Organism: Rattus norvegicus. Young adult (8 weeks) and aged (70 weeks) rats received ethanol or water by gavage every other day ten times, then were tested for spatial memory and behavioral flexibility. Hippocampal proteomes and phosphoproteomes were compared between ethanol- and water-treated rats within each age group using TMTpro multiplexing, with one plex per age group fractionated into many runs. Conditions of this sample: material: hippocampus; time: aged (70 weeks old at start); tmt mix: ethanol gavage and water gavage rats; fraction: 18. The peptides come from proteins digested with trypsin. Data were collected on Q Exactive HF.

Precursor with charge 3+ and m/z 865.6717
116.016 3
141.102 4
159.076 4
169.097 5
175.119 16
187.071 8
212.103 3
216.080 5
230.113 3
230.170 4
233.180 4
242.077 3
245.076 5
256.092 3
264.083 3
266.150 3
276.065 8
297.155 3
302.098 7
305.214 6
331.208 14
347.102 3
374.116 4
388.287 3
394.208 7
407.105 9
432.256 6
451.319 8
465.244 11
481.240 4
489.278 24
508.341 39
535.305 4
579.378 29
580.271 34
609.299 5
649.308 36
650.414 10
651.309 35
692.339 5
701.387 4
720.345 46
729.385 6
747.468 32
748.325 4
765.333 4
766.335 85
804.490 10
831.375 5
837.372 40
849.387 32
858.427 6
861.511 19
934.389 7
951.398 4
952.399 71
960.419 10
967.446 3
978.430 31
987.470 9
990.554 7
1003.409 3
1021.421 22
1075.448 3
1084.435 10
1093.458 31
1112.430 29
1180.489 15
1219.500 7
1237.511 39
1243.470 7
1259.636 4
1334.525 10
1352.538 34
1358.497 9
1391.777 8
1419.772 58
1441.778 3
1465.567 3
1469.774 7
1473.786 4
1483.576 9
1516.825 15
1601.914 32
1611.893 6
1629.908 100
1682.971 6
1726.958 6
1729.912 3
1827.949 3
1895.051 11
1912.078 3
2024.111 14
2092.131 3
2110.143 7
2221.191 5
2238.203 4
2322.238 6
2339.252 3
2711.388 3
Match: [TMTpro]-C[Carbamidomethyl]DADADC[Carbamidomethyl]MDGSDEEAC[Carbamidomethyl]GTGVR [high, 99%]
Monoisotopic mass: 2593.9950 Da
Precursor mass error: -0.7 ppm
Matched intensity: 56%
Cleavages seen: 19 of 20
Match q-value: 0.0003
Protein's organism: Rattus norvegicus
Observed mass: 2593.993 Da
Order taken from the database: G19-V20
Ions assigned: {"159.076": "int GT", "175.119": "y1", "187.071": "int DA", "245.076": "int DE", "276.065": "int DC[Carbamidomethyl]", "302.098": "int DAD", "305.214": "cleaved tag", "331.208": "y3", "347.102": "int ADC[Carbamidomethyl]", "407.105": "int DC[Carbamidomethyl]M", "432.256": "y4", "465.244": "b1", "489.278": "y5", "580.271": "b2", "649.308": "y6", "651.309": "b3", "720.345": "y7", "748.325": "b4-H2O", "766.335": "b4", "831.375": "y8-H2O", "837.372": "b5", "849.387": "y8", "934.389": "b6-H2O", "952.399": "b6", "960.419": "y9-H2O", "978.430": "y9", "1075.448": "y10-H2O", "1084.435": "a7", "1093.458": "y10", "1112.430": "b7", "1180.489": "y11", "1219.500": "y12-H2O", "1237.511": "y12", "1243.470": "b8", "1334.525": "y13-H2O", "1352.538": "y13", "1358.497": "b9", "1465.567": "y14-H2O", "1483.576": "y14"}
Further peaks fit a co-eluting peptide: [TMTpro]-TEGHEEK[TMTpro]PLPPAQSQTQEGGPAAGK[TMTpro] [z=4] - y1 451.319, y2 508.341, b2 535.305, y3 579.378, y4 650.414, b4 729.385, y5 747.468, y6 804.490, b5 858.427, y7 861.511, b6 987.470, y8 990.554, b7 1419.772, b8 1516.825, b9 1629.908, b10 1726.958, y16 1827.949, b12 1895.051, b14 2110.143, b15 2238.203, b16 2339.252